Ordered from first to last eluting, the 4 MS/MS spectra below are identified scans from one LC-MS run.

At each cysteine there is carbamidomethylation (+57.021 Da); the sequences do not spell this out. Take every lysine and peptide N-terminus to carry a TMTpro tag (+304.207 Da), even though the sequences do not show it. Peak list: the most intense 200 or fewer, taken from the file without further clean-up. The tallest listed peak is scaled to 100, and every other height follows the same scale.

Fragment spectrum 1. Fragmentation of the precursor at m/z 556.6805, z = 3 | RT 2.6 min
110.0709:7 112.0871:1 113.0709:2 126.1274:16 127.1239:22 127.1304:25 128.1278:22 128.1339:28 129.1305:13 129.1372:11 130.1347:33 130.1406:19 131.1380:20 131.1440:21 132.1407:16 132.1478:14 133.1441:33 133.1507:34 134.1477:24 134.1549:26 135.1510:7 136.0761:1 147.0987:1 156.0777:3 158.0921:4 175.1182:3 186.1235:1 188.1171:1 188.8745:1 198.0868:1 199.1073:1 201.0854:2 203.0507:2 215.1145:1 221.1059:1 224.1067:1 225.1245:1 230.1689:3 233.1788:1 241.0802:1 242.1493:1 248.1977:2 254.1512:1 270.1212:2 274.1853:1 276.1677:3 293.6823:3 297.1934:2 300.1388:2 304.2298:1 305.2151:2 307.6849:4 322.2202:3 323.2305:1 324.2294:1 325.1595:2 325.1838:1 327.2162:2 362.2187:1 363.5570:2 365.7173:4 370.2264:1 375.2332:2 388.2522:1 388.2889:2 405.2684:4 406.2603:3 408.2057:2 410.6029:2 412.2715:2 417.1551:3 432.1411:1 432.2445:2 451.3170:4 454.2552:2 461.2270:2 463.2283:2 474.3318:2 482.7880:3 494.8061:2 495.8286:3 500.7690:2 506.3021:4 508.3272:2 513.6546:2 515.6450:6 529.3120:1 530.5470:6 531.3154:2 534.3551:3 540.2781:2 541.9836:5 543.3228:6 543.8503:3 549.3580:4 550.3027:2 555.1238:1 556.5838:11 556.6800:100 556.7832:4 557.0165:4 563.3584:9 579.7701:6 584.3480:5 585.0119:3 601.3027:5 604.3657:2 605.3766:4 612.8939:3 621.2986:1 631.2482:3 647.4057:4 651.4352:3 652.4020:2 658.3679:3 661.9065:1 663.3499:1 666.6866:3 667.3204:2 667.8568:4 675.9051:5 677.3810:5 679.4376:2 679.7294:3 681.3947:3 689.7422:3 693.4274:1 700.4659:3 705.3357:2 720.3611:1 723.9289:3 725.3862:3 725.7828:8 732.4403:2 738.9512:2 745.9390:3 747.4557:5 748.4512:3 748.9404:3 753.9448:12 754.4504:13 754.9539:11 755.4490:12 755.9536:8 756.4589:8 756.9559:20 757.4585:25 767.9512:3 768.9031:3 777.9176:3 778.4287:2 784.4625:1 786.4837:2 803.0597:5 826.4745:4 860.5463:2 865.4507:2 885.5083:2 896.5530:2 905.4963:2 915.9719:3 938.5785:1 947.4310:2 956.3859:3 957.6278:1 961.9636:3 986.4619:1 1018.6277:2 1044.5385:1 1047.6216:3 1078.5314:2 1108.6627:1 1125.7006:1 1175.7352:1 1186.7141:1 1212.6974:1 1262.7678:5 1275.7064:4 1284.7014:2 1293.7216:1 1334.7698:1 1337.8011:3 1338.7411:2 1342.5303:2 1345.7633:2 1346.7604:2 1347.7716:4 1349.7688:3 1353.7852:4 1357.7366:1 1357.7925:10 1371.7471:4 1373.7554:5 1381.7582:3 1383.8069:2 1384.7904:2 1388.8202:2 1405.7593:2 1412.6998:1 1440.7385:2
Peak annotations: y1 at 175.1182; y2 at 276.1677; y3 at 375.2332; y3++ at 188.1171; y5 at 543.3228; y8 at 1175.7352; y9 at 1262.7678; b1 at 406.2603; b5 at 1125.7006; b5++ at 563.3584; b7++ at 647.4057; b9++ at 747.4557; y1-NH3 at 158.0921; b9-NH3++ at 738.9512; prec+++ at 556.6800; imm(R-NH3) at 112.0871; whole tag at 305.2151; reporter at 126.1274; reporter at 127.1239; reporter at 127.1304; reporter at 128.1278; reporter at 128.1339; reporter at 129.1305; reporter at 129.1372; reporter at 130.1347; reporter at 130.1406; reporter at 131.1380; reporter at 131.1440; reporter at 132.1407; reporter at 132.1478; reporter at 133.1441; reporter at 133.1507; reporter at 134.1477; reporter at 134.1549; reporter at 135.1510; prec+++ 13C at 557.0165
Call: TSSLKPAVTR
Match probability: 0.90
Matched intensity: 52%
Bonds covered: 6 of 9
From protein: Cotranscriptional regulator ARB2A (ARB2A, Q8WUF8)
Taxon: Homo sapiens

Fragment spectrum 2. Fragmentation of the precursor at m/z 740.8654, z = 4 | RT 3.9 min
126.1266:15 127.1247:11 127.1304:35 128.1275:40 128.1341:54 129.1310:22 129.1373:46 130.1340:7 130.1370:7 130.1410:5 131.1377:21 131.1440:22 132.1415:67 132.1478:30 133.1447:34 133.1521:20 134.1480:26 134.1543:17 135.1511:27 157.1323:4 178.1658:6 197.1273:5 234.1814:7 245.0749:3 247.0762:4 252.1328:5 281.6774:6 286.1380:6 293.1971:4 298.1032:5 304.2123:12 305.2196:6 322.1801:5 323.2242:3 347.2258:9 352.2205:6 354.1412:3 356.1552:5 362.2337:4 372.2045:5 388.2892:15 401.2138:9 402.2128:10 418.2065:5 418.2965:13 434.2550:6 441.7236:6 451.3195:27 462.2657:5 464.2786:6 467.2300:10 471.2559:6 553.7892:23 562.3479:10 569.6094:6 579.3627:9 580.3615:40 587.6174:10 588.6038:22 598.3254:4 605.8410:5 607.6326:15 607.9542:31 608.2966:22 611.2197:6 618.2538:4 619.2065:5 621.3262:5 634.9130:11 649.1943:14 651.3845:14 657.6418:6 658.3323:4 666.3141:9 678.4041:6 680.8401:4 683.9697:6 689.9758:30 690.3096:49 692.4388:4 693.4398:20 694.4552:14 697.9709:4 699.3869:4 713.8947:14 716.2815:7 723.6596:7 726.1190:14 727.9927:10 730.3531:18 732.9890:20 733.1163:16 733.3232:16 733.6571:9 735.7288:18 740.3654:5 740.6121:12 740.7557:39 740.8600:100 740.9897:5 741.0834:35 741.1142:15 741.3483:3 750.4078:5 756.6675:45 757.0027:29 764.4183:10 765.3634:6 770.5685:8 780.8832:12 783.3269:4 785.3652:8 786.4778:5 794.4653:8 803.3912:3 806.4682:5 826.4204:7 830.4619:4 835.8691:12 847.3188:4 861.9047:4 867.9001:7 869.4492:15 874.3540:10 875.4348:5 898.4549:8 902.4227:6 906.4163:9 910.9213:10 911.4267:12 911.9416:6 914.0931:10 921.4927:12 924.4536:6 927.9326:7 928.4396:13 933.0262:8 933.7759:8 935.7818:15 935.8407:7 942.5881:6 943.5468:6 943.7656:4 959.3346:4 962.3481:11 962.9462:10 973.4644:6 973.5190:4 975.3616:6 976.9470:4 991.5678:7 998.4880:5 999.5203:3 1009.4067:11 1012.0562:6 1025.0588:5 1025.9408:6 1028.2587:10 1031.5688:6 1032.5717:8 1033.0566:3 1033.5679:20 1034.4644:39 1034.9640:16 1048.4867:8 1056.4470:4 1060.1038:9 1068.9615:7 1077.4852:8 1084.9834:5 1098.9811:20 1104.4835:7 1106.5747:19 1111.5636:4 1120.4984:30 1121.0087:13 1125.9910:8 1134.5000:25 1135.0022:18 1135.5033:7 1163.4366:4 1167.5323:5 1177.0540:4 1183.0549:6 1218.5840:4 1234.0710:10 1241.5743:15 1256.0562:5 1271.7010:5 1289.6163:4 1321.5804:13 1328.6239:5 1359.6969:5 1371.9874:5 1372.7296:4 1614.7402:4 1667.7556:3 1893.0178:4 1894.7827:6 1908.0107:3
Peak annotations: y1 at 451.3195; y2 at 580.3615; y3 at 693.4398; y3++ at 347.2258; y13++ at 927.9326; b8 at 1106.5747; b8++ at 553.7892; b13+++ at 569.6094; b14++ at 911.4267; b14+++ at 607.9542; b15++ at 976.9470; b16++ at 1034.4644; b16+++ at 689.9758; b17++ at 1098.9811; b17+++ at 732.9890; b18++ at 1134.5000; b18+++ at 756.6675; y2-H2O at 562.3479; y2-H2O++ at 281.6774; y12-NH3++ at 861.9047; b5-NH3 at 830.4619; b10-H2O at 1359.6969; b10-NH3++ at 680.8401; b12-NH3++ at 780.8832; b14-H2O++ at 902.4227; b16-NH3++ at 1025.9408; b18-NH3++ at 1125.9910; prec++++ at 740.8600; reporter at 126.1266; reporter at 127.1247; reporter at 127.1304; reporter at 128.1275; reporter at 128.1341; reporter at 129.1310; reporter at 129.1373; reporter at 130.1340; reporter at 130.1370; reporter at 130.1410; reporter at 131.1377; reporter at 131.1440; reporter at 132.1415; reporter at 132.1478; reporter at 133.1447; reporter at 133.1521; reporter at 134.1480; reporter at 134.1543; reporter at 135.1511; b16+++ 13C at 690.3096; b17+++ 13C at 733.3232; b17+++ 13C2 at 733.6571; prec++++ 13C at 741.1142; b18+++ 13C at 757.0027; y13++ 13C at 928.4396; b16++ 13C at 1034.9640; b18++ 13C at 1135.0022; b18++ 13C2 at 1135.5033
Call: RESVASGDDRAEEDMDEAIEK
Match probability: 0.90
Matched intensity: 51%
Bonds covered: 9 of 20
From protein: Microtubule-associated protein 1B (MAP1B, P46821)
Taxon: Homo sapiens

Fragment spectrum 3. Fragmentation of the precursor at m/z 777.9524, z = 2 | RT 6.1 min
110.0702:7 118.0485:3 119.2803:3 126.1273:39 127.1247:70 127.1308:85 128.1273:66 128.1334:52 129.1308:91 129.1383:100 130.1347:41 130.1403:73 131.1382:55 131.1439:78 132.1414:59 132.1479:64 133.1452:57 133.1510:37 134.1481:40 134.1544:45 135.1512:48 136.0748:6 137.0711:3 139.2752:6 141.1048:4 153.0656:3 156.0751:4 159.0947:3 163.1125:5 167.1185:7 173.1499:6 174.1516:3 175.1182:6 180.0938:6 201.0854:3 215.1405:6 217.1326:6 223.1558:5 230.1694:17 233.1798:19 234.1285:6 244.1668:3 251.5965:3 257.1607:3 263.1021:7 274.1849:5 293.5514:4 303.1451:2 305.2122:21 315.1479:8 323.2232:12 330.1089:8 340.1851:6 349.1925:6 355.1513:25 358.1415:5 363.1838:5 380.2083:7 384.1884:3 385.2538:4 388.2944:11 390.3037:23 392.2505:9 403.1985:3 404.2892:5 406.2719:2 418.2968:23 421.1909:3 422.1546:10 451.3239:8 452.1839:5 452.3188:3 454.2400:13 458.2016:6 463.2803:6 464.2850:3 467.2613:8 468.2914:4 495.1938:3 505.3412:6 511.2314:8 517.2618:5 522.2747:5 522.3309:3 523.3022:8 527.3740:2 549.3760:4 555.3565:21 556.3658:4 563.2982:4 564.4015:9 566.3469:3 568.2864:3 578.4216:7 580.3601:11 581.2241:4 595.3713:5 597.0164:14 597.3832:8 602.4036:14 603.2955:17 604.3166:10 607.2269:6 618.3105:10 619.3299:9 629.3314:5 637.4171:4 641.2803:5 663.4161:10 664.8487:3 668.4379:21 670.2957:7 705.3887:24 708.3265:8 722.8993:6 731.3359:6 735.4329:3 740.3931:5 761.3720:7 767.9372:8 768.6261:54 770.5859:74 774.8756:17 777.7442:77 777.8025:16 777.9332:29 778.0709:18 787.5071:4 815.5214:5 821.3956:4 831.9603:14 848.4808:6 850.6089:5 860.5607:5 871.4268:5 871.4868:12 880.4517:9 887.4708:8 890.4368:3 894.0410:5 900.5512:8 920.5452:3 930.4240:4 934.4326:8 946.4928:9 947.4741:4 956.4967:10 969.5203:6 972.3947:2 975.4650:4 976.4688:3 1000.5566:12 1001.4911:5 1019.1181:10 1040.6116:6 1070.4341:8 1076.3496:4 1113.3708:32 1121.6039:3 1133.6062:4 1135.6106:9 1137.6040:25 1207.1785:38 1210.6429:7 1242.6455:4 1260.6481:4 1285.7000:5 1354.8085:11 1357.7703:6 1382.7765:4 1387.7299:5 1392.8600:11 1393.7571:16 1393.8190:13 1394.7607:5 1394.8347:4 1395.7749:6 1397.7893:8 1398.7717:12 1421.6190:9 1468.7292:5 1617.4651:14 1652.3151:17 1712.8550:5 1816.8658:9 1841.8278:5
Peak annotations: y1 at 451.3239; y2 at 580.3601; y3 at 740.3931; y4 at 887.4708; y5 at 1000.5566; y6 at 1137.6040; b1 at 418.2968; b2 at 555.3565; b3 at 668.4379; b4 at 815.5214; a1 at 390.3037; imm(H) at 110.0702; whole tag at 305.2122; reporter at 126.1273; reporter at 127.1247; reporter at 127.1308; reporter at 128.1273; reporter at 128.1334; reporter at 129.1308; reporter at 129.1383; reporter at 130.1347; reporter at 130.1403; reporter at 131.1382; reporter at 131.1439; reporter at 132.1414; reporter at 132.1479; reporter at 133.1452; reporter at 133.1510; reporter at 134.1481; reporter at 134.1544; reporter at 135.1512
Call: LHLFCEK
Match probability: 0.90
Matched intensity: 49%
Bonds covered: 6 of 6
From protein: E3 ubiquitin-protein ligase TRIM21 (TRIM21, P19474)
Taxon: Homo sapiens

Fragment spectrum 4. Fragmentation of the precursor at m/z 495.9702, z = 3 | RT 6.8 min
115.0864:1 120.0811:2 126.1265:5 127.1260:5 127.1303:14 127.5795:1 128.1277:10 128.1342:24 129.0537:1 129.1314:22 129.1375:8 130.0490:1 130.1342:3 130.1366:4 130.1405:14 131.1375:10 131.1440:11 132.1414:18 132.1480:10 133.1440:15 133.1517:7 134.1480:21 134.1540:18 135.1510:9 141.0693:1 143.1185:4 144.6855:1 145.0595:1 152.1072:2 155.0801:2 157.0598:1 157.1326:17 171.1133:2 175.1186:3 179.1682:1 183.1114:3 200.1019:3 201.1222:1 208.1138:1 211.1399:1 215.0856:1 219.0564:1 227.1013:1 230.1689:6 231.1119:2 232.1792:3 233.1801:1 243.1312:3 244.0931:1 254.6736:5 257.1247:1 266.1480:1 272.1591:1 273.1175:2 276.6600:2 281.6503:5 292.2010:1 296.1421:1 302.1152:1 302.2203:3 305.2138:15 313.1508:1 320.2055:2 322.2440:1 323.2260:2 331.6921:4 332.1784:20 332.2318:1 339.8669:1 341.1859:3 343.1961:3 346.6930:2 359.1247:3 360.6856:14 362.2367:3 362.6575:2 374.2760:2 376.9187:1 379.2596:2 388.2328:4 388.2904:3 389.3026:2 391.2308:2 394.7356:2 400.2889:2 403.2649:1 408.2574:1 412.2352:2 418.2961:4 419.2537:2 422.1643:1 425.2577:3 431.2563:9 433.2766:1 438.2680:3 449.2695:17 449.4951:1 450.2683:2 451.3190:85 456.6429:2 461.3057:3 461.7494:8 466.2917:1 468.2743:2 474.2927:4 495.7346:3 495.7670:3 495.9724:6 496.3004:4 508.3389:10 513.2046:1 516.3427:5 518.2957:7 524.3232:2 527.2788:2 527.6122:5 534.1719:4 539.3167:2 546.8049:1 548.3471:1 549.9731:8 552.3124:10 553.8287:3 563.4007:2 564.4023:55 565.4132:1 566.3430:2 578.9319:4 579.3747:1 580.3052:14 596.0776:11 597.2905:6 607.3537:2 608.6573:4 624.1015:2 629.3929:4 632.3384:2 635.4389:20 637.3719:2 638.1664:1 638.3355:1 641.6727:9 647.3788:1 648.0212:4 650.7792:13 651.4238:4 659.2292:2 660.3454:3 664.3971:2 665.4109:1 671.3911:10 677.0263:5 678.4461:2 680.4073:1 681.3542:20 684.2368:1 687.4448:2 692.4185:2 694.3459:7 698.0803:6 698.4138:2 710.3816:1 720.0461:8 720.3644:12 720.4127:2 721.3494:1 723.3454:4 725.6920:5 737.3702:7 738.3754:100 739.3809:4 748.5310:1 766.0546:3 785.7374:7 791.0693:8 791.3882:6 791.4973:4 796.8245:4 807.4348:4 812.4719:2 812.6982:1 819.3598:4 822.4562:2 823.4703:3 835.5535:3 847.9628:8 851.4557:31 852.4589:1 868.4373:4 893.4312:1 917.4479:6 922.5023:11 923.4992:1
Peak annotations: y1 at 451.3190; y2 at 564.4023; y3 at 635.4389; y4 at 748.5310; b1 at 362.2367; b2 at 449.2695; b3 at 580.3052; b4 at 681.3542; b5 at 738.3754; b6 at 851.4557; b7 at 922.5023; y8-H2O++ at 553.8287; b2-H2O at 431.2563; b5-H2O at 720.3644; a3 at 552.3124; a5 at 710.3816; prec+++ at 495.9724; int GL-CO at 143.1185; int GL at 171.1133; int TGL at 272.1591; int TGLA at 343.1961; whole tag at 305.2138; reporter at 126.1265; reporter at 127.1260; reporter at 127.1303; reporter at 128.1277; reporter at 128.1342; reporter at 129.1314; reporter at 129.1375; reporter at 130.1342; reporter at 130.1366; reporter at 130.1405; reporter at 131.1375; reporter at 131.1440; reporter at 132.1414; reporter at 132.1480; reporter at 133.1440; reporter at 133.1517; reporter at 134.1480; reporter at 134.1540; reporter at 135.1510; b2 13C at 450.2683; b5 13C at 739.3809; b6 13C at 852.4589; b7 13C at 923.4992
Call: GSMTGLALK
Match probability: 0.99
Matched intensity: 58%
Bonds covered: 8 of 8
From protein: Matrilin-2 (MATN2, O00339)
Taxon: Homo sapiens

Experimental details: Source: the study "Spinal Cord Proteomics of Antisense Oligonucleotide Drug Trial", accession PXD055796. The origin of the sample is Homo sapiens. The sample: run type: fraction series; material: spinal cord tissue; extract: high-pH reversed-phase peptide fraction; fraction: 23. Digested with trypsin. Fragmentation was carried out by HCD, with Orbitrap Astral as the instrument.